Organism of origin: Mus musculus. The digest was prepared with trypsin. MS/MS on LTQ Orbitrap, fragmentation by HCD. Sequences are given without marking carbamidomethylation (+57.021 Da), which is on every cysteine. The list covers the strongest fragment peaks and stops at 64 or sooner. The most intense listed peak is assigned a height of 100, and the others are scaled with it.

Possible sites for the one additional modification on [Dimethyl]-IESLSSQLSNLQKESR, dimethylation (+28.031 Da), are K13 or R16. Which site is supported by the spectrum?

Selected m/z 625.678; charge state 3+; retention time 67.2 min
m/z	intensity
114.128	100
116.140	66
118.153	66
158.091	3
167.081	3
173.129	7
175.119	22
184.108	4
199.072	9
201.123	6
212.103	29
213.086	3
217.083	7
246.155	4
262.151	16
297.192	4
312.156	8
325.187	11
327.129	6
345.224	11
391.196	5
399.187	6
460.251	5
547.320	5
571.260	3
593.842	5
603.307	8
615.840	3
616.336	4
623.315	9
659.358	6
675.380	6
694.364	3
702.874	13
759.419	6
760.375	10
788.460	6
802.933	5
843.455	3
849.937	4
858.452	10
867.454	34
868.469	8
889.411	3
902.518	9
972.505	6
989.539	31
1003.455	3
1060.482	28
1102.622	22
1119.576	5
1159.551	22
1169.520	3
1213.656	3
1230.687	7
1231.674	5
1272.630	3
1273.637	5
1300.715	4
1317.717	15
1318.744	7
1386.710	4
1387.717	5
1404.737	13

The site that agrees with y1 at 175.119, y2 at 262.151 and y3 at 391.196 is K13 and not R16. The peptide is [Dimethyl]-IESLSSQLSNLQK[Dimethyl]ESR; the site is K13.

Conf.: strong, 90%
Ions assigned:
y1 175.119
y2 262.151
y3 391.196
y4 547.320
y5 675.380
y6 788.460
y7 902.518
y8 989.539
y9 1102.622
y10 1230.687
y10^2+ 615.840
y11 1317.717
y11^2+ 659.358
y12 1404.737
y12^2+ 702.874
y13^2+ 759.419
y14^2+ 802.933
y15^2+ 867.454
y1-NH3 158.091
y8-NH3 972.505
y10-NH3 1213.656
y12-NH3 1387.717
y12-NH3^2+ 694.364
y15-H2O^2+ 858.452
b8-H2O 868.469
a1 114.128
int(SL-CO) 173.129
int(ES-H2O) 199.072
int(SL) 201.123
int(ES) 217.083
y10^2+ iso1 616.336